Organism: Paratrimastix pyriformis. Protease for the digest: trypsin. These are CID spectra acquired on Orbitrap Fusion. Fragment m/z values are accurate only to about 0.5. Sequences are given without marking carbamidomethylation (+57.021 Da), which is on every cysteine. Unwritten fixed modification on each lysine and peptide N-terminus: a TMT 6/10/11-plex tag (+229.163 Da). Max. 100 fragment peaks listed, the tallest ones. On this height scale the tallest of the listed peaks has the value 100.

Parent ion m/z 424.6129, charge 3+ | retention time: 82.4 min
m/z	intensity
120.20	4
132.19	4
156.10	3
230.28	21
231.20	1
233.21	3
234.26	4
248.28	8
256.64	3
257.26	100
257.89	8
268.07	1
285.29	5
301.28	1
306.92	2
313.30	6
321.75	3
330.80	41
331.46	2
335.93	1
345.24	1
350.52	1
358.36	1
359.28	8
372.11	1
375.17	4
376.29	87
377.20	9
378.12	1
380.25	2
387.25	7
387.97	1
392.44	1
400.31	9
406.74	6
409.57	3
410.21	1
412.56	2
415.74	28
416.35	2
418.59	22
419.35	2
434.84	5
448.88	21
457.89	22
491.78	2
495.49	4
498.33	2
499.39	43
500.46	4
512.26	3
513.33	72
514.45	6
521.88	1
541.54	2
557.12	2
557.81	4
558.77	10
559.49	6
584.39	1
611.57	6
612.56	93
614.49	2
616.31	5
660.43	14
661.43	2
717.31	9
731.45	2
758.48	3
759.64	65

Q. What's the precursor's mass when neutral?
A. With 1.00728 as the proton mass, (m/z − 1.00728) × 3 = 1270.817 Da.

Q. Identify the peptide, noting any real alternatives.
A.
* AVVLFHK - 99%

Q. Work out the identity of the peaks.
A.
- imm F, 120.20
- y(2)²⁺, 257.26
- y(3)²⁺, 330.80
- y(1)-NH3, 359.28
- y(1), 376.29
- y(1)+i, 377.20
- y(4)²⁺, 387.25
- b(2), 400.31
- parent-H2O³⁺, 418.59
- b(6)²⁺, 448.88
- b(3), 499.39
- b(3)+i, 500.46
- y(2), 513.33
- y(2)+i, 514.45
- b(4), 612.56
- y(3), 660.43
- y(3)+i, 661.43
- b(5), 759.64

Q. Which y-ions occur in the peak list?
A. y1, y2, y3 and y4.

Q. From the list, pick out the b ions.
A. b2, b3, b4, b5 and b6.

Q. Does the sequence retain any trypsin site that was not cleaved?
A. The peptide contains none.

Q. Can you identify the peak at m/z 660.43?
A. Assignment for m/z 660.43: y(3), i.e. the last 3 residues (FHK), charge 1+.